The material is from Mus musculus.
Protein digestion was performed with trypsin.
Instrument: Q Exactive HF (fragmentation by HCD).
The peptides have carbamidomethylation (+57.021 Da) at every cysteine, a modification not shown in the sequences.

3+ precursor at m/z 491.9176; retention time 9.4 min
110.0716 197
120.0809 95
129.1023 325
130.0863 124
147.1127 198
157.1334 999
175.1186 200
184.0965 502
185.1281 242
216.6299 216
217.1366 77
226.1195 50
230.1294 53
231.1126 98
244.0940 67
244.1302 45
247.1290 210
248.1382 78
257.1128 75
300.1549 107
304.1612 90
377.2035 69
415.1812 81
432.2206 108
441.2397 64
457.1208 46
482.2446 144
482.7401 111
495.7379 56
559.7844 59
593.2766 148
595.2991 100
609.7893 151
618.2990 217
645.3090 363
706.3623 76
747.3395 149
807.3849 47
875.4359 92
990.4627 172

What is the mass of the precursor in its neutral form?
Computed: 1472.731 Da. Method: (m/z − 1.00728) × 3.

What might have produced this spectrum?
{"ALAK[Succinyl]DKEWQER": "99%"}

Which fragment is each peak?
157.1334 a2 | 645.3090 y9^2+ | 185.1281 b2 | 618.2990 y4 | 175.1186 y1 | 990.4627 y7 | 609.7893 y8^2+ | 747.3395 y5 | 432.2206 y3 | 300.1549 b5^2+ | 875.4359 y6 | 304.1612 y2 | 415.1812 int. AK[Succinyl]D | 495.7379 y7^2+ | 244.1302 int. DK

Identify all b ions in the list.
b2 and b5.